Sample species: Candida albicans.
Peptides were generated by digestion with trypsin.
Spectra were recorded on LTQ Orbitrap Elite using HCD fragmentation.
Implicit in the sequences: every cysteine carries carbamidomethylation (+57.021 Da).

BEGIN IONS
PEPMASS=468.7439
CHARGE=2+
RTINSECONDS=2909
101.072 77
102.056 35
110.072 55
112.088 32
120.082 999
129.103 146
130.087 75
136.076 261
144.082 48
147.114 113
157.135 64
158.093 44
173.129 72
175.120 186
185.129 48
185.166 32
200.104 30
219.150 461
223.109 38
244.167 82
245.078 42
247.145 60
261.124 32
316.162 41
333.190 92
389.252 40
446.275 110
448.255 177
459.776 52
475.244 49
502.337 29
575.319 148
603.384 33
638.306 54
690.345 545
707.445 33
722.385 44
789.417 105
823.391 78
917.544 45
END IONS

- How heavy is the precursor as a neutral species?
  It is 935.473 Da, since (m/z − 1.00728) × 2 gives that value.

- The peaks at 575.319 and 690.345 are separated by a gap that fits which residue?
  The interval measures 115.026 and matches aspartate (D), residue mass 115.027.

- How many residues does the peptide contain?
  The peptide has 8 residues.

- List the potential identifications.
  FVDELGTR
Probability correct: 0.99

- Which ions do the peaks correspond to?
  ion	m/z
y1	175.120
y3	333.190
y4	446.275
y5	575.319
y6	690.345
y7	789.417
b2	247.145
y1-17	158.093
y3-17	316.162
a2	219.150
int. DE	245.078
E immonium	102.056
R-17 immonium	112.088
F immonium	120.082

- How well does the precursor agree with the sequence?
  m/z calculated: 468.7429. Resulting error: +2.1 ppm.